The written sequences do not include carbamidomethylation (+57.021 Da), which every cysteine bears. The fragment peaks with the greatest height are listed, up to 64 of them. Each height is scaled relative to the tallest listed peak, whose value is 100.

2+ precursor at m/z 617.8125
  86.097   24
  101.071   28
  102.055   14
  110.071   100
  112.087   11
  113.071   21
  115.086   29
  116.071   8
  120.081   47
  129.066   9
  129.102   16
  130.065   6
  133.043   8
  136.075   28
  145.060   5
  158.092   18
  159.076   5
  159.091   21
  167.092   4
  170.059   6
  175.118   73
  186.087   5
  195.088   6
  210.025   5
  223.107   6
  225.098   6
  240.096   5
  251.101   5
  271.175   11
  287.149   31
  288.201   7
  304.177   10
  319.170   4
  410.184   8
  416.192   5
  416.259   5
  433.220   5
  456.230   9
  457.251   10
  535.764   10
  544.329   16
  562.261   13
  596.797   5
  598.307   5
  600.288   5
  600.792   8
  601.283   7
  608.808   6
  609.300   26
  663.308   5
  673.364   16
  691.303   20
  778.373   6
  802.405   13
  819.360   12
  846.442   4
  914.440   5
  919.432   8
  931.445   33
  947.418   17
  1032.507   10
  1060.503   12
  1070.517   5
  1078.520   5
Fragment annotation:
| m/z | ion |
|---|---|
| 86.097 | immonium L/I |
| 101.071 | immonium Q |
| 102.055 | immonium E |
| 112.087 | immonium R-17 |
| 120.081 | immonium F |
| 158.092 | y1-17 |
| 175.118 | y1 |
| 271.175 | y2-17 |
| 287.149 | b2-17 |
| 288.201 | y2 |
| 304.177 | b2 |
| 410.184 | b6^2+ |
| 416.192 | b3-17 |
| 416.259 | y3 |
| 433.220 | b3 |
| 535.764 | y8-17^2+ |
| 562.261 | b4 |
| 608.808 | precursor-18^2+ |
| 609.300 | precursor-17^2+ |
| 663.308 | a5 |
| 673.364 | y5 |
| 691.303 | b5 |
| 802.405 | y6 |
| 819.360 | b6 |
| 931.445 | y7 |
| 947.418 | b7 |
| 1032.507 | a8 |
| 1060.503 | b8 |
| 1070.517 | y8-17 |
Best match: FREEEQQLR [0.99]
Molecular formula: C52H83N17O18; Theoretical neutral mass: 1233.6102 Da; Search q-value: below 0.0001; Protein's organism: Homo sapiens; Neutral mass: 1233.610 Da

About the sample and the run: The sample derives from Homo sapiens. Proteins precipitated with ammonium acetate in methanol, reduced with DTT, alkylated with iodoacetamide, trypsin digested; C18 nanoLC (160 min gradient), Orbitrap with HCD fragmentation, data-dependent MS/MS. Conditions of this sample: material: reconstructed human epidermis. Cleavage enzyme: trypsin. What were the spectra measured on? Q Exactive HF.